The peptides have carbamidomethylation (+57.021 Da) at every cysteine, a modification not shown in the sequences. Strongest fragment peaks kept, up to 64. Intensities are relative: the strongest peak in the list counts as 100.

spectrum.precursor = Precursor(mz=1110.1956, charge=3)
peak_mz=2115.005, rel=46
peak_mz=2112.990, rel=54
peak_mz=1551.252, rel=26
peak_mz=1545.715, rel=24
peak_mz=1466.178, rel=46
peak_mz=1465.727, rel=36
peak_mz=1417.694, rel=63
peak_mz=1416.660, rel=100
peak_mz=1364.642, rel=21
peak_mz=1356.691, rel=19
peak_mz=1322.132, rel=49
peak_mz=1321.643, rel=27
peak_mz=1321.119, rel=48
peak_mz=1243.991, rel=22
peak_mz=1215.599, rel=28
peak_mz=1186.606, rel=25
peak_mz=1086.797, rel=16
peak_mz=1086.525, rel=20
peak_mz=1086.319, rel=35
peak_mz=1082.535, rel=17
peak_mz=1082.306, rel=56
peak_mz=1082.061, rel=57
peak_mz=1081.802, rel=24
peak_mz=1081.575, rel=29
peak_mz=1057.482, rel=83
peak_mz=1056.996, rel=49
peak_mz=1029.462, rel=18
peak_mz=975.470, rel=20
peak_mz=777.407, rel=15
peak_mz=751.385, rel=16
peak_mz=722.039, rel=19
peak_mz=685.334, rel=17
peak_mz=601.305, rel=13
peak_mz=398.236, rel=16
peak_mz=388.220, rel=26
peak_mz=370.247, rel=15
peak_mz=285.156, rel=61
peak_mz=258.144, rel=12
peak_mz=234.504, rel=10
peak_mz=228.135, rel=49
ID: VQGISDSPN[Deamidated]GFLPNNLEEPACLENSEKPSGK, probability 0.80; VQGISDSPNGFLPNNLEEPACLENSEKPSGK isolated at M+1, probability 0.10
From protein: BCL-6 corepressor-like protein 1 (BCORL1, Q5H9F3) | Protein positions: 1389-1419 | Protein's organism: Homo sapiens
Annotated peaks under the best match: 228.135: b2; 258.144: internal GIS; 285.156: b3; 370.247: a4; 388.220: y4; 398.236: b4; 975.470: y9; 1056.996: y19^2; 1215.599: y22^2; 1321.643: y24^2; 1416.660: y13; 1466.178: y27^2; 1545.715: y14; 1551.252: y29^2; 2112.990: y19

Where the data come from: The sample was obtained from Homo sapiens. Experimental condition: strain: U2OS; treatment: hydroxyurea; time: 24 h; extract: His10-SUMO-2 conjugate purification (denaturing). The digest was prepared with trypsin. The experiment used HCD for fragmentation.